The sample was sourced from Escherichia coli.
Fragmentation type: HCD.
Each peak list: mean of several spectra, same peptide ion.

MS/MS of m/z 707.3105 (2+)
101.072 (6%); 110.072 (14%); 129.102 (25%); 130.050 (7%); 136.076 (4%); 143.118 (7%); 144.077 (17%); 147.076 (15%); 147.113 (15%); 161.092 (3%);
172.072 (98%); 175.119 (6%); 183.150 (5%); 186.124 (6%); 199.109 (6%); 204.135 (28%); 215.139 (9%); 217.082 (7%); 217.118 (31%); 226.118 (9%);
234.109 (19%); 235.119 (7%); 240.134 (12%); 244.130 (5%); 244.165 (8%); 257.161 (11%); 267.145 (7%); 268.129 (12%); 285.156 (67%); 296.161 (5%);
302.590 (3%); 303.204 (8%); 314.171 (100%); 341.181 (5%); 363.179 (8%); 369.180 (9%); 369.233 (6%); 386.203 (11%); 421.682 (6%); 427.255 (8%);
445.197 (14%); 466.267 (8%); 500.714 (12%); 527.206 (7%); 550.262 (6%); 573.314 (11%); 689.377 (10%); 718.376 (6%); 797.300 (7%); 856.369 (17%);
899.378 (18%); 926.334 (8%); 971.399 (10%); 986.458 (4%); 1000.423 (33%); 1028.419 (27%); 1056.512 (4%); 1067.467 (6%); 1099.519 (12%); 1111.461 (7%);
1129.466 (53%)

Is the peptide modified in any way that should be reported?
Yes, it has glutathionylation on C7.

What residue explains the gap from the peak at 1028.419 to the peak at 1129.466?
The residue matching the gap of 101.047 is threonine (T), residue mass 101.048.

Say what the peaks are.
147.113 y1+, 204.135 y2+, 303.204 y3+, 466.267 y4+, 971.399 y6+, 1028.419 y7+, 1129.466 y8+, 172.072 b2+, 285.156 b3+, 386.203 b4+, 129.102 y1-H2O+, 186.124 y2-H2O+, 267.145 b3-H2O+, 268.129 b3-NH3+, 369.180 b4-NH3+, 144.077 a2+, 257.161 a3+, 215.139 internal IT, 136.076 imm Y

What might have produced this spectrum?
NGITGPC[Glutathione]YVGK
Probability: 0.99

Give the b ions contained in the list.
b2, b3 and b4.

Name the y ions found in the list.
y1, y2, y3, y4, y6, y7 and y8.